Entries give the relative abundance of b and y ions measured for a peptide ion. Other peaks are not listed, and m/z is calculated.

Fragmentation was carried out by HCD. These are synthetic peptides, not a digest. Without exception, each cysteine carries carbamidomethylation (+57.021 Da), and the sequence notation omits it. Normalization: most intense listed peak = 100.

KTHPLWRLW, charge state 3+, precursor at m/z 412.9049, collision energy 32
[184.108,1] b3++
[205.097,6] y1
[230.150,1] b2
[318.181,3] y2
[367.209,9] b3
[435.753,15] y6++
[474.282,18] y3
[504.282,2] y7++
[554.806,3] y8++
[660.362,100] y4
[773.446,44] y5
[870.498,62] y6

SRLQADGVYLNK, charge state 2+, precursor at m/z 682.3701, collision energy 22
[147.113,25] y1
[261.156,54] y2
[374.240,23] y3
[414.222,3] b8++
[485.283,2] b4
[495.754,17] b9++
[537.303,21] y4
[552.296,10] b10++
[556.320,7] b5
[609.317,9] b11++
[671.347,100] b6
[693.393,91] y6
[827.437,41] b8
[990.500,45] b9
[1103.584,68] b10
[1120.600,8] y10
[1217.627,28] b11

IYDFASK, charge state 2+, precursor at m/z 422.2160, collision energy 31
[147.113,15] y1
[234.145,56] y2
[277.155,6] b2
[305.182,34] y3
[392.182,1] b3
[452.250,46] y4
[567.277,80] y5
[730.341,100] y6

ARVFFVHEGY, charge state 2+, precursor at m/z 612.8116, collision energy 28
[182.081,14] y1
[228.146,3] b2
[239.103,4] y2
[327.214,1] b3
[368.145,6] y3
[429.243,79] b7++
[474.282,4] b4
[493.764,100] b8++
[505.204,28] y4
[522.275,57] b9++
[621.351,18] b5
[720.419,83] b6
[751.341,3] y6
[857.478,35] b7
[898.409,2] y7
[986.521,1] b8
[997.478,4] y8

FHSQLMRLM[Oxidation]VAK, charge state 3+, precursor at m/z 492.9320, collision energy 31
[147.113,37] y1
[159.113,1] y3++
[218.150,18] y2
[285.135,100] b2
[317.218,3] y3
[372.167,6] b3
[450.729,1] b7++
[489.285,3] y8++
[507.271,24] b8++
[553.315,9] y9++
[577.338,1] y5
[580.789,28] b9++
[596.831,76] y10++
[613.309,3] b5
[630.323,10] b10++
[665.360,13] y11++
[864.479,3] y7
[977.563,6] y8

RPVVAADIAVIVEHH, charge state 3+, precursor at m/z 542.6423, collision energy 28
[156.077,22] y1
[261.127,1] y4++
[262.171,1] b5++
[293.136,12] y2
[297.690,2] b6++
[317.669,18] y5++
[353.230,2] b3
[355.203,19] b7++
[367.203,17] y6++
[402.722,12] y7++
[411.745,34] b8++
[422.178,18] y3
[447.264,47] b9++
[452.298,5] b4
[459.264,3] y8++
[496.798,15] b10++
[521.247,61] y4
[523.335,6] b5
[553.340,5] b11++
[594.372,6] b6
[602.874,1] b12++
[634.331,77] y5
[709.399,100] b7
[733.399,48] y6
[735.409,3] y14++
[735.925,4] b14++
[804.436,29] y7
[822.483,35] b8
[893.520,59] b9
[917.520,2] y8
[992.589,22] b10
[1105.673,2] b11

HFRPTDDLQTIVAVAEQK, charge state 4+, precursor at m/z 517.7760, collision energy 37
[147.113,25] y1
[275.171,25] y2
[285.135,9] b2
[377.685,6] b6++
[404.214,12] y3
[435.199,100] b7++
[475.251,38] y4
[491.741,56] b8++
[555.770,86] b9++
[574.320,32] y5
[606.294,43] b10++
[645.357,54] y6
[662.836,3] b11++
[744.425,48] y7
[754.363,11] b6
[869.390,37] b7
[982.474,34] b8
[1110.533,6] b9

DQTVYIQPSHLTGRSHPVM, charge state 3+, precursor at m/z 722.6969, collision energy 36
[150.058,5] y1
[244.093,100] b2
[249.127,6] y2
[345.140,41] b3
[346.180,41] y3
[444.209,5] b4
[483.238,4] y4
[567.795,12] y10++
[570.270,2] y5
[611.311,6] y11++
[641.825,3] b11++
[659.838,65] y12++
[692.349,1] b12++
[723.867,9] y13++
[726.372,2] y6
[780.409,19] y14++
[783.393,9] y7
[861.941,45] y15++
[884.441,21] y8
[911.475,11] y16++
[961.999,13] y17++
[997.525,16] y9
[1134.584,7] y10
[1221.616,5] y11
[1318.668,33] y12
[1446.727,2] y13

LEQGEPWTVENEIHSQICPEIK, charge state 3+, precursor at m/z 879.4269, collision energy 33
[147.113,38] y1
[243.134,61] b2
[260.197,55] y2
[371.193,20] b3
[428.214,23] b4
[486.292,100] y4
[557.257,17] b5
[646.323,44] y5
[734.367,17] y12++
[798.888,21] y13++
[848.422,12] y14++
[887.466,13] y7
[898.946,28] y15++
[974.498,56] y8
[1040.505,64] b9
[1111.556,68] y9
[1224.641,23] y10
[1596.769,28] y13

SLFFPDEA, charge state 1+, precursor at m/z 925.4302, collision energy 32
[201.123,39] b2
[219.098,6] y2
[334.124,11] y3
[348.192,50] b3
[431.177,100] y4
[495.260,2] b4
[578.246,25] y5

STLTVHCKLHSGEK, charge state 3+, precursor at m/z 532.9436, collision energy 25
[147.113,2] y1
[189.087,17] b2
[302.171,1] b3
[403.219,2] b4
[420.209,3] y4
[464.239,2] b8++
[479.742,6] y8++
[520.781,2] b9++
[548.272,18] y9++
[557.268,3] y5
[589.311,2] b10++
[597.806,14] y10++
[648.330,55] y11++
[670.352,2] y6
[704.872,100] y12++
[725.859,7] b13++
[755.396,7] y13++
[958.477,2] y8